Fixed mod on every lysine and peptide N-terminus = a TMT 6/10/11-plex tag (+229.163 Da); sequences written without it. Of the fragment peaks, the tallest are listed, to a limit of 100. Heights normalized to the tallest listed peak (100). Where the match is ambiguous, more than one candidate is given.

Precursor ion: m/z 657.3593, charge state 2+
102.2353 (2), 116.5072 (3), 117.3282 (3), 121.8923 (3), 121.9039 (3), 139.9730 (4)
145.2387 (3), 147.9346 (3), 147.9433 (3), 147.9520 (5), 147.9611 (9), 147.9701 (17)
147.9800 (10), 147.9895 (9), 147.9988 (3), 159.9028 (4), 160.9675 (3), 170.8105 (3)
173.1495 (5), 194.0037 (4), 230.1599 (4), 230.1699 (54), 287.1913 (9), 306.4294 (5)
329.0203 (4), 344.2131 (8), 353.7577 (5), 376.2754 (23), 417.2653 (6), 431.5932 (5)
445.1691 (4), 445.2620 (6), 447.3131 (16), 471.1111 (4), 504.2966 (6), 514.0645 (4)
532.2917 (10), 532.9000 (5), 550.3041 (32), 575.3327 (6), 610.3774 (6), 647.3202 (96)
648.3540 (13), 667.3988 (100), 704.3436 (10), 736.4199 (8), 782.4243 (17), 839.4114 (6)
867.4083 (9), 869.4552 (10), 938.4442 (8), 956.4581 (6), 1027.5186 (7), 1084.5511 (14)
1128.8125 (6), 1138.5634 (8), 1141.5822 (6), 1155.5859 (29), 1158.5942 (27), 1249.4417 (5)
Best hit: GGTSN[Deamidated]GYAK
Est. probability: 99%
PTMs: deamidation on N5 | Formula: C51[13C]8H94N12[15N]2O19 | Calculated monoisotopic mass: 1312.7029 Da | Share of listed intensity explained: 59% | Cleavages seen: 8 of 8 | Observed mass: 1312.704 Da
Peak annotations: 667.40: y4; 647.32: b5; 230.17: tag ion; 376.28: y1; 782.42: y5; 447.31: y2; 648.35: prec-18(2+); 532.29: b4; 869.46: y6; 704.34: b6; 287.19: b1; 867.41: b7; 344.21: b2; 938.44: b8; 1027.52: y8; 839.41: a7; 610.38: y3; 504.30: a4; 417.27: a3; 445.26: b3

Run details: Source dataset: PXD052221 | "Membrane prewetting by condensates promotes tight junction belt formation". Taxon: Canis lupus familiaris. Recorded for this sample: strain: MDCK-II. The protease here was trypsin. Instrument = Orbitrap Fusion Lumos.